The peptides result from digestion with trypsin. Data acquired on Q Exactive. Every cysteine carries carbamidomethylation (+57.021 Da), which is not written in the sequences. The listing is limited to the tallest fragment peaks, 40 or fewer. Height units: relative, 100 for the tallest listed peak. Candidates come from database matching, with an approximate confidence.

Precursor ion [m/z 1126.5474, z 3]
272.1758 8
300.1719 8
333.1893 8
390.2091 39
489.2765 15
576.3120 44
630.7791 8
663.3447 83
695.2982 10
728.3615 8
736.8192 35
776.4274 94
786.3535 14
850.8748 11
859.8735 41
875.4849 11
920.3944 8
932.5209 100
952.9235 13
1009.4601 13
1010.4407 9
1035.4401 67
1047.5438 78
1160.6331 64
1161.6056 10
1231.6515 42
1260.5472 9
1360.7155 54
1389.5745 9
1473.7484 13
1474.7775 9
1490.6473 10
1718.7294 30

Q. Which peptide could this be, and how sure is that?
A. YVAAERDDDPQETVEWLEALDGVISSVGTGR
Estimated probability: 0.99

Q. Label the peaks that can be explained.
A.
333.19 → y3 +TGR
390.21 → y4 +G
489.28 → y5 +V
576.31 → y6 +S
663.34 → y7 +S
776.43 → y8 +I
875.48 → y9 +V
932.52 → y10 +G
1047.54 → y11 +D
1160.63 → y12 +L
1231.65 → y13 +A
1360.72 → y14 +E
920.39 → b8
1035.44 → b9 +D
1260.55 → b11 +PQ
630.78 → b11²⁺
1389.57 → b12 +E
695.30 → b12²⁺
1490.65 → b13 +T
1718.73 → b15 +VE
859.87 → b15²⁺
952.92 → b16²⁺ +W
1009.46 → b17²⁺ +L
736.82 → b13-H2O²⁺
786.35 → b14-H2O²⁺
850.87 → b15-H2O²⁺
272.18 → internal WL-CO
300.17 → internal WL

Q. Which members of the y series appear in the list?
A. y3, y4, y5, y6, y7, y8, y9, y10, y11, y12, y13 and y14.

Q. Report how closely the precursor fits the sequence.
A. Theoretical m/z = 1126.5426, thus error = +4.3 ppm.

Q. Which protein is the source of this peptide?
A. Pyruvate dehydrogenase E1 component (aceE, A0ABD4EAK7, Burkholderia ubonensis), residues 11 to 41 (not unique: other genes encoding it, 1).

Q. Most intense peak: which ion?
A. m/z 932.5209 is identified as y10, representing the last 10 residues (GVISSVGTGR), charge 1+.